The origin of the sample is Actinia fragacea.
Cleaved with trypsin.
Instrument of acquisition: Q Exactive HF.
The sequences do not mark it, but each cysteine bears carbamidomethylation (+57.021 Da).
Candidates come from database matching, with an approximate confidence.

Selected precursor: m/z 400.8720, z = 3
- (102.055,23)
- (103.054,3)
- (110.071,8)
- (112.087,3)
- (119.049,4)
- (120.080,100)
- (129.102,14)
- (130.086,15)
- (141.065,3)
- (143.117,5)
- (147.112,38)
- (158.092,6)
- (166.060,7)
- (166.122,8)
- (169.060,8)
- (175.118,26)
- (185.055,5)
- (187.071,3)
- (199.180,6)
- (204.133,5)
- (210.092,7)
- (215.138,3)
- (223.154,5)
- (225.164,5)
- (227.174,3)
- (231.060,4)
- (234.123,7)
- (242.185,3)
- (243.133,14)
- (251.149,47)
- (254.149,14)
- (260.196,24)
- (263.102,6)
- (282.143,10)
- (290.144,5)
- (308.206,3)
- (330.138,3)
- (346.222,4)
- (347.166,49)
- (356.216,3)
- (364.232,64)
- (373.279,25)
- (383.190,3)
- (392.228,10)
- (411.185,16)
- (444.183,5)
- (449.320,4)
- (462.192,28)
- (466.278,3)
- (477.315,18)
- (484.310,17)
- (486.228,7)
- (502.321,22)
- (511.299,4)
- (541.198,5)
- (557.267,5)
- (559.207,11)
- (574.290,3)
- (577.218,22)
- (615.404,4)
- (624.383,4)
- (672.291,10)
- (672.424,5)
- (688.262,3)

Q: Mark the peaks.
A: {"175.118": "y1 +R", "290.144": "y2 +D", "347.166": "y3 +G", "462.192": "y4 +D", "577.218": "y5 +D", "251.149": "b2 +IH", "364.232": "b3 +I", "477.315": "b4 +L", "624.383": "b5 +F", "158.092": "y1-17", "330.138": "y3-17", "444.183": "y4-18", "559.207": "y5-18", "346.222": "b3-18", "223.154": "a2", "449.320": "a4", "199.180": "internal IL-28", "227.174": "internal IL", "231.060": "internal DD", "263.102": "internal FD", "511.299": "internal HILF", "110.071": "imm H", "112.087": "imm R-17", "120.080": "imm F"}

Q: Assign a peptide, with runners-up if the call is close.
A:
- IHILFDDGDR, probability 99%